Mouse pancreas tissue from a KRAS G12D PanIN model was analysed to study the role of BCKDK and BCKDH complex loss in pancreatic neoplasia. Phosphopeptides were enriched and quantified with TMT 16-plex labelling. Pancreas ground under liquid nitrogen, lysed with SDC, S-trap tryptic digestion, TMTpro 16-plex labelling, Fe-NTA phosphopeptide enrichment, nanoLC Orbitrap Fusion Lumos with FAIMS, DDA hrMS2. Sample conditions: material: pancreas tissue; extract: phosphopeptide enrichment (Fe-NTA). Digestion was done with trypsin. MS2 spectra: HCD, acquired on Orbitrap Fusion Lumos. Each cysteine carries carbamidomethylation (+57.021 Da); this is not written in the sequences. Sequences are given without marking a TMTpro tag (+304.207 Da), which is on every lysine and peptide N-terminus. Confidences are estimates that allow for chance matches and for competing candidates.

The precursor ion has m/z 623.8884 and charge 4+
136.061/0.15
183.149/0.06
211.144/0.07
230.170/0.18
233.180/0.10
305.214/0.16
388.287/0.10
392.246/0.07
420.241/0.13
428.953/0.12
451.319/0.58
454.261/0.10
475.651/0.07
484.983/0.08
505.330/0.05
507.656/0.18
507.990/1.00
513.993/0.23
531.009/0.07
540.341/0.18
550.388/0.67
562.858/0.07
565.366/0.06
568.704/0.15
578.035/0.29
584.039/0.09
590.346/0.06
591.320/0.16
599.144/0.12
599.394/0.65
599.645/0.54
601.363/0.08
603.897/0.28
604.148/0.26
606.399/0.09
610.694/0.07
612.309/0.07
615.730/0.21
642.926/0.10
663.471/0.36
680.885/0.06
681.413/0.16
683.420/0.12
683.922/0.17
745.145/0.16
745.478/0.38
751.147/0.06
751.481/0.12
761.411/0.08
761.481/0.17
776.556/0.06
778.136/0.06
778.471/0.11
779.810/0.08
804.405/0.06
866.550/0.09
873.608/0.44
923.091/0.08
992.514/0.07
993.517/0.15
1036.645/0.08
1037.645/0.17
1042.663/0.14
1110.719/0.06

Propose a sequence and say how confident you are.
* DKKPAS[Phospho]PLIVK, very high

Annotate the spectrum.
  305.214 intact tag
  392.246 a1
  420.241 b1
  428.953 b3^3
  451.319 y1
  484.983 b5^3
  550.388 y2
  599.394 precursor-98^4
  599.645 precursor-98^4+i
  610.694 b8^3
  642.926 b3^2
  663.471 y3
  681.413 b10^3
  761.481 b6-98^2
  776.556 y4
  866.550 b8-98^2
  873.608 y5
  923.091 b9-98^2
  1110.719 y8-98

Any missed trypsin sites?
Yes: after K2 (1 in all).

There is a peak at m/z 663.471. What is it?
m/z 663.471 is identified as y3, representing the last 3 residues (IVK), charge 1+.

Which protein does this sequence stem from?
G protein-regulated inducer of neurite outgrowth 3 (Gprin3, Q8BWS5), residues 526 to 536.

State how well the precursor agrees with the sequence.
The calculated value is m/z 623.8894, and the resulting error is -1.6 ppm.